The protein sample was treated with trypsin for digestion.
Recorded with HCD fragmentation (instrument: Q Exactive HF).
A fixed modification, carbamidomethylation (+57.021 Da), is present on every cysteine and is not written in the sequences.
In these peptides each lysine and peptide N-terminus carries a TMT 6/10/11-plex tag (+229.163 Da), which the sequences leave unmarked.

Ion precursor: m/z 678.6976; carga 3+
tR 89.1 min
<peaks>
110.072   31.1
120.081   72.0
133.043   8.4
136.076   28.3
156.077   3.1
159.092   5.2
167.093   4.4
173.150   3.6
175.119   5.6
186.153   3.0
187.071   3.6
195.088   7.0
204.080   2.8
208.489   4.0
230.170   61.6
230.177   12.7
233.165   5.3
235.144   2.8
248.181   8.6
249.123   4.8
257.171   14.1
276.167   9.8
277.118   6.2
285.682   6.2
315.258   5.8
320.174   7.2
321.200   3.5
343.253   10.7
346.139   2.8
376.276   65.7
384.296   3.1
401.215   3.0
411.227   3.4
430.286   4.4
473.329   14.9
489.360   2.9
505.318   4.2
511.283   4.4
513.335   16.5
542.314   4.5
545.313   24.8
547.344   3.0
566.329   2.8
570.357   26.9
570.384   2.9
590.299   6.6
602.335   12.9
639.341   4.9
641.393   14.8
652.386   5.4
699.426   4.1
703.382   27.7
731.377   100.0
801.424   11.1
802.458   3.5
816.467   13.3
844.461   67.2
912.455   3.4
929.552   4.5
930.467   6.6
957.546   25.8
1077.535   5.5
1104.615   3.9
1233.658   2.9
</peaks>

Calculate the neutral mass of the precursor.
The neutral mass is 2033.071 Da, from (m/z − 1.00728) × 3.

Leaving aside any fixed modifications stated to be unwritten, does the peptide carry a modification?
No, nothing to report.

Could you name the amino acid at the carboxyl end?
K = lysine.

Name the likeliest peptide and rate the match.
LSDGELLFECAGHK, probability 99%

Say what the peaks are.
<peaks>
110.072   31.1 [immonium H]
120.081   72.0 [immonium F]
133.043   8.4 [immonium C(cam)]
136.076   28.3 [n/a]
156.077   3.1 [n/a]
159.092   5.2 [n/a]
167.093   4.4 [int(GH-28)]
173.150   3.6 [n/a]
175.119   5.6 [n/a]
186.153   3.0 [n/a]
187.071   3.6 [int(GE)]
195.088   7.0 [int(GH)]
204.080   2.8 [n/a]
208.489   4.0 [n/a]
230.170   61.6 [tag ion]
230.177   12.7 [n/a]
233.165   5.3 [n/a]
235.144   2.8 [n/a]
248.181   8.6 [n/a]
249.123   4.8 [int(FE-28)]
257.171   14.1 [y2^2]
276.167   9.8 [n/a]
277.118   6.2 [int(FE)]
285.682   6.2 [y3^2]
315.258   5.8 [a1]
320.174   7.2 [n/a]
321.200   3.5 [y4^2]
343.253   10.7 [b1]
346.139   2.8 [n/a]
376.276   65.7 [y1]
384.296   3.1 [n/a]
401.215   3.0 [y5^2]
411.227   3.4 [n/a]
430.286   4.4 [b2]
473.329   14.9 [n/a]
489.360   2.9 [n/a]
505.318   4.2 [n/a]
511.283   4.4 [n/a]
513.335   16.5 [y2]
542.314   4.5 [n/a]
545.313   24.8 [b3]
547.344   3.0 [n/a]
566.329   2.8 [n/a]
570.357   26.9 [y3]
570.384   2.9 [n/a]
590.299   6.6 [n/a]
602.335   12.9 [b4]
639.341   4.9 [n/a]
641.393   14.8 [y4]
652.386   5.4 [n/a]
699.426   4.1 [n/a]
703.382   27.7 [a5]
731.377   100.0 [b5]
801.424   11.1 [y5]
802.458   3.5 [n/a]
816.467   13.3 [a6]
844.461   67.2 [b6]
912.455   3.4 [y6-18]
929.552   4.5 [a7]
930.467   6.6 [y6]
957.546   25.8 [b7]
1077.535   5.5 [y7]
1104.615   3.9 [b8]
1233.658   2.9 [b9]
</peaks>

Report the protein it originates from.
Angio-associated migratory cell protein (AAMP, Q13685), residues 121 to 134.

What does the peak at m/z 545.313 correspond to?
At m/z 545.313 the ion is b3, which denotes the first 3 residues (LSD), charge 1+.

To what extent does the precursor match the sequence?
The theoretical value, m/z 678.6959, yields a relative error of +2.6 ppm.